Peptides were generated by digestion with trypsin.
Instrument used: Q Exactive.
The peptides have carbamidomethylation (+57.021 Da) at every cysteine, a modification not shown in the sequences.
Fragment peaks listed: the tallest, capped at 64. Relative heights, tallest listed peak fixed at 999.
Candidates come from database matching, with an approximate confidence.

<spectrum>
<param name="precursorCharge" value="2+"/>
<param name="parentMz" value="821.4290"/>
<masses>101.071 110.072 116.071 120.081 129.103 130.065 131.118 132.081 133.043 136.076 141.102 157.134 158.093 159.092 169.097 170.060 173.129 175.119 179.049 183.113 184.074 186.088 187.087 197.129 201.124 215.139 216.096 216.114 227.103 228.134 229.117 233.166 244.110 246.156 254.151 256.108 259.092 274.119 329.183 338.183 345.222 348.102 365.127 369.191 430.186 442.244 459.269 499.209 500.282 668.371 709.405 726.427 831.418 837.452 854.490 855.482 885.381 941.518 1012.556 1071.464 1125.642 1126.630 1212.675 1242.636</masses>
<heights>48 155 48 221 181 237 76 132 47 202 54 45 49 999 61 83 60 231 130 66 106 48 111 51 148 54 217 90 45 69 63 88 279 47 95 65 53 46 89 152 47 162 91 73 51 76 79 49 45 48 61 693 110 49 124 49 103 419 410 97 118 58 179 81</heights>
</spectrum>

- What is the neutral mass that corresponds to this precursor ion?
  1640.843 Da, which is the difference m/z − 1.00728 multiplied by 2.

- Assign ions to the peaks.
  Q immonium at 101.071, internal-PA-CO at 141.102, y1-NH3 at 158.093, W immonium at 159.092, internal-PA at 169.097, internal-SL-CO at 173.129, y1 at 175.119, internal-SL-H2O at 183.113, internal-SL at 201.124, a2 at 216.114, b2 at 244.110, internal-WS-H2O at 256.108, internal-WS at 274.119, y3 at 345.222, b3 at 430.186, y4-NH3 at 442.244, y4 at 459.269, b4-H2O at 499.209, y7-NH3 at 709.405, y7 at 726.427, y8-NH3 at 837.452, y8 at 854.490, y9 at 941.518, y10 at 1012.556, y11 at 1125.642, y12 at 1212.675

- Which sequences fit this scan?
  {"GWWSLASQPAVNGLR": "99%"}

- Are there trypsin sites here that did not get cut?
  No.

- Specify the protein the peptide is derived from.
  Methylenetetrahydrofolate reductase 2 (NCU09545, Q7S2B6), residues 498 to 512.